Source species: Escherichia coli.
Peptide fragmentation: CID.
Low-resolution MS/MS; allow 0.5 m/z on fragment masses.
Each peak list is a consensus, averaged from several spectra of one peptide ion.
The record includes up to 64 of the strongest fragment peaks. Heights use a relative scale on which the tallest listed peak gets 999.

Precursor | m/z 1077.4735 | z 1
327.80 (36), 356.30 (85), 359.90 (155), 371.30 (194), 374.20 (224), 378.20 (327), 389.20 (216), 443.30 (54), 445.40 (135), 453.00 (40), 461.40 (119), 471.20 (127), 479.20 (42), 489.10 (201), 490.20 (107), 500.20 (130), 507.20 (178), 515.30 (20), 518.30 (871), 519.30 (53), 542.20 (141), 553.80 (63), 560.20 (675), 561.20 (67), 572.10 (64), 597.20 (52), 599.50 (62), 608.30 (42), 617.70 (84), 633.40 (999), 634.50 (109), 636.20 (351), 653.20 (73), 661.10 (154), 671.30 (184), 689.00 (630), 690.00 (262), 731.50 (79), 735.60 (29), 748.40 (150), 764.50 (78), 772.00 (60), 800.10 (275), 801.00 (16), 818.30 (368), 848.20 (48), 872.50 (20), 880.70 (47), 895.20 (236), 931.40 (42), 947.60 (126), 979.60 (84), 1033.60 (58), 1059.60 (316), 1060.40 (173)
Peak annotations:
mz,ion
389.20,y3 +ELK
518.30,y4 +E
633.40,y5 +D
748.40,y6 +D
560.20,b5
689.00,b6 +E
818.30,b7 +E
371.30,y3-H2O
500.20,y4-H2O
542.20,b5-H2O
671.30,b6-H2O
800.10,b7-H2O
1059.60,p-H2O
519.30,y4 M+1
561.20,b5 M+1
634.50,y5 M+1
690.00,b6 M+1
801.00,b7-H2O M+1
Best match: Q[Gln->pyro-Glu]AFDDEELK (0.99)
Elemental formula: C47H68N10O19
Calculated mass: 1076.4662 Da
Bond coverage: 5 of 8
Protein: Threonine synthase (thrC, P00934)
Organism: Escherichia coli